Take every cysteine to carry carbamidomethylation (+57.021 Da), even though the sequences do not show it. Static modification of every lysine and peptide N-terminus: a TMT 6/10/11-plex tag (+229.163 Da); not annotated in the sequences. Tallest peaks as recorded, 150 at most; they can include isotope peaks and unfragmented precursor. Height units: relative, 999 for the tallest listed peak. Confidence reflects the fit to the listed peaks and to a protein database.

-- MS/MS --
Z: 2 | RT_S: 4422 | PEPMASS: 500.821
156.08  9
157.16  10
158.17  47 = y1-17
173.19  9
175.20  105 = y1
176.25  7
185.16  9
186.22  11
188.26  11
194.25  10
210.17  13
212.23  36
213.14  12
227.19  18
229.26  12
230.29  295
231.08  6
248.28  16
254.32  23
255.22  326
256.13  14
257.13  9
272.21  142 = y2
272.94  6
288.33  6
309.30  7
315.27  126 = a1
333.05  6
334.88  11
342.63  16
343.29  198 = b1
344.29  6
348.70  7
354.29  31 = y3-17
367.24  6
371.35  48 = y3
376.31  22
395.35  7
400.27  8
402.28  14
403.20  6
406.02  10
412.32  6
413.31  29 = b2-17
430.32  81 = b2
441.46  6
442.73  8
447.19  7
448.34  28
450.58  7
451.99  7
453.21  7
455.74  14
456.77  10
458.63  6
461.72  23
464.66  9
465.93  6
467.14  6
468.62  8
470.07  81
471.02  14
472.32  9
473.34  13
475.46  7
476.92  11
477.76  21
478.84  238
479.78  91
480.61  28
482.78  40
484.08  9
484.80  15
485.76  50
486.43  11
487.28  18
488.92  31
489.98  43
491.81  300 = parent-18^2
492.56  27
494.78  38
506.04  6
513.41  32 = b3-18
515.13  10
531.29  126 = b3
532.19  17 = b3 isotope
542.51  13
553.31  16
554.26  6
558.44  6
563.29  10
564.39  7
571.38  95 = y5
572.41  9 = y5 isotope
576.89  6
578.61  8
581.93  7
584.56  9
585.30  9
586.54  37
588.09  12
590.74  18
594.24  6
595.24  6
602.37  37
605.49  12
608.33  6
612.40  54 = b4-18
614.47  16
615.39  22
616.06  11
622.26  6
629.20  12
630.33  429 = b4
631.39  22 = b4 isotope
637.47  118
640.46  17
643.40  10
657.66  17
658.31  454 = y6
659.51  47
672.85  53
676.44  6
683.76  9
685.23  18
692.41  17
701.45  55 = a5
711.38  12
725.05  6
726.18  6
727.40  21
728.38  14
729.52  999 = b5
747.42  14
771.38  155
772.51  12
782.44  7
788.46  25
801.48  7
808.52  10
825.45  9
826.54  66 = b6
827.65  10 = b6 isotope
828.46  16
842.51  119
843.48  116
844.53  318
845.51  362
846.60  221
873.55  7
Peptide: LSTVVPR (99%)
Mods: only the fixed ones
Molecular formula: C42[13C]4H82N11[15N]O12
Bonds covered: 6 of 6
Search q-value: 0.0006
From protein: isoleucine--tRNA ligase (PAPYR_809, A0ABQ8UWE3)

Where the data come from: Derived from Paratrimastix pyriformis. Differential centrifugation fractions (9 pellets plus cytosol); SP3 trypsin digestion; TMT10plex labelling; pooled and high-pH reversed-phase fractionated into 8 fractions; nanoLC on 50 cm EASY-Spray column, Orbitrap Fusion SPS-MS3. Sample conditions: material: cells; tmt channels: differential centrifugation subcellular fractions (LOPIT). Digested with trypsin. Mass spectrometer: Orbitrap Fusion. Fragmentation method: CID. Fragment masses are of low resolution, good to about 0.5 m/z.